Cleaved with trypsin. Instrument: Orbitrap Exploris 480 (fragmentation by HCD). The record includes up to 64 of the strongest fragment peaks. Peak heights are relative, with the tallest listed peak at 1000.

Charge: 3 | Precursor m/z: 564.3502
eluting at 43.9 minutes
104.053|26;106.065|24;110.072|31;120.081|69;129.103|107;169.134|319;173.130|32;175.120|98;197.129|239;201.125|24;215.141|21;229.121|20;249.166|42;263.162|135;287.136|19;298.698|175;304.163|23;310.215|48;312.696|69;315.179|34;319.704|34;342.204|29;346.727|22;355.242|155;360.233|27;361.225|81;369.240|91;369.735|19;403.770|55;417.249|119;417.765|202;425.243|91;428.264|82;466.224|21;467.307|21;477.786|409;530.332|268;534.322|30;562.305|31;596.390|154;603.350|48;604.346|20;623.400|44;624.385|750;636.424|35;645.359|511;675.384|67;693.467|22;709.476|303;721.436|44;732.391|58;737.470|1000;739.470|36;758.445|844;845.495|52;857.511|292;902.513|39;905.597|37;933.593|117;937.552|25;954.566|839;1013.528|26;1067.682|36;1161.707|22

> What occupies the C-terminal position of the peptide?
The residue is arginine (R).

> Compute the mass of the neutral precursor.
The neutral mass is 1690.029 Da, from (m/z − 1.00728) × 3.

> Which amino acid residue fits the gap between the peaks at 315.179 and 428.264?
A gap of 113.085 fits leucine or isoleucine (L/I), residue mass 113.084.

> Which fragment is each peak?
169.134: internal PV-CO | 175.120: y1 | 197.129: internal PV | 201.125: internal LD-CO | 229.121: internal LD | 263.162: b5++ | 287.136: y2-NH3 | 304.163: y2 | 310.215: internal LPV | 312.696: b6++ | 315.179: b3 | 342.204: internal LDL | 360.233: b7-H2O++ | 369.240: b7++ | 417.249: y3 | 417.765: b8++ | 425.243: internal PVLD | 428.264: b4 | 477.786: y8++ | 530.332: y4 | 596.390: a6 | 624.385: b6 | 645.359: y5 | 709.476: a7 | 737.470: b7 | 758.445: y6 | 857.511: y7 | 905.597: a9 | 933.593: b9 | 954.566: y8 | 1161.707: b11

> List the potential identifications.
TGRLPVLPVLDLIER (0.99)

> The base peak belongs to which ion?
Assignment for m/z 737.470: b7, i.e. the first 7 residues (TGRLPVL), charge 1+.

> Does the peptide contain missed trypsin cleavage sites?
The peptide has 1, after R3.

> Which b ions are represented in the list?
b3, b4, b5, b6, b7, b8, b9 and b11.